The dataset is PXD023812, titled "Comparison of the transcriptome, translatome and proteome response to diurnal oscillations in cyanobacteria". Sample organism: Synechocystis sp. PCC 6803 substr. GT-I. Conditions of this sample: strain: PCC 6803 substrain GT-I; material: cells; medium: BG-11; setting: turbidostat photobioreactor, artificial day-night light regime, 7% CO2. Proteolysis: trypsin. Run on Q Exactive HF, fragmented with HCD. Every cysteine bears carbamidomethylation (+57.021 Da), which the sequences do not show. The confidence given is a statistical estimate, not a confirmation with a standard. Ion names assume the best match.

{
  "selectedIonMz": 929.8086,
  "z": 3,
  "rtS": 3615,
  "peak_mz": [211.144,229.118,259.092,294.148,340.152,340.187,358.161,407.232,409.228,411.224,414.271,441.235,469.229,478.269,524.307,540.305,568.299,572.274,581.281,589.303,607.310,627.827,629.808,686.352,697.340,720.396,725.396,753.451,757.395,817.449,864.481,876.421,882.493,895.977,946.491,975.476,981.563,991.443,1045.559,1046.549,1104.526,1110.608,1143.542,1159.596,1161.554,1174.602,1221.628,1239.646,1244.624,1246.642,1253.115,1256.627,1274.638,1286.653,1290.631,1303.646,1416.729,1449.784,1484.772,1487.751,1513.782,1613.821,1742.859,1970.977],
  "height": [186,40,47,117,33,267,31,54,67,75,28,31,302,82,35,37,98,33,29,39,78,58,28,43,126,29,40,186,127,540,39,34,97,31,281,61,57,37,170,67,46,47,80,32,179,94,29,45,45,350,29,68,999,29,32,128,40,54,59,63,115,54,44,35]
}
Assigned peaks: y2 at 294.148, y3 at 407.232, y4 at 478.269, y5 at 607.310, y6 at 720.396, y7 at 817.449, y7++ at 409.228, y8 at 946.491, y9 at 1045.559, y10 at 1174.602, y11 at 1303.646, y12 at 1416.729, y13 at 1513.782, y13++ at 757.395, b10 at 1161.554, b10++ at 581.281, b11 at 1274.638, b12++ at 686.352, b13 at 1484.772, b14 at 1613.821, b15 at 1742.859, b17 at 1970.977, y4-CH4SO at 414.271, y5-H2O at 589.303, y7-CH4SO at 753.451, y8-CH4SO at 882.493, y9-CH4SO at 981.563, y10-CH4SO at 1110.608, y11-CH4SO at 1239.646, y13-CH4SO at 1449.784, y13-CH4SO++ at 725.396, b10-H2O at 1143.542, b10-H2O++ at 572.274, b11-H2O at 1256.627, a11 at 1246.642, IP internal at 211.144, LD internal at 229.118, EE internal at 259.092, EEV-H2O internal at 340.152, PLE internal at 340.187, EEV internal at 358.161, PIEA internal at 411.224, PLEE internal at 469.229, PIEAI internal at 524.307, PLEEV internal at 568.299, PLEEVE internal at 697.340
Proposed peptide: GLLDFQDRESIPLEEVEPIEAIM[Oxidation]K
Probability correct: 99%
Theoretical neutral mass: 2786.4048 Da
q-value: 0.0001
From protein: Ferredoxin-dependent glutamate synthase 1 (gltB, P55037)
Location: 875-898
Organism: Synechocystis sp.
Observed mass: 2786.404 Da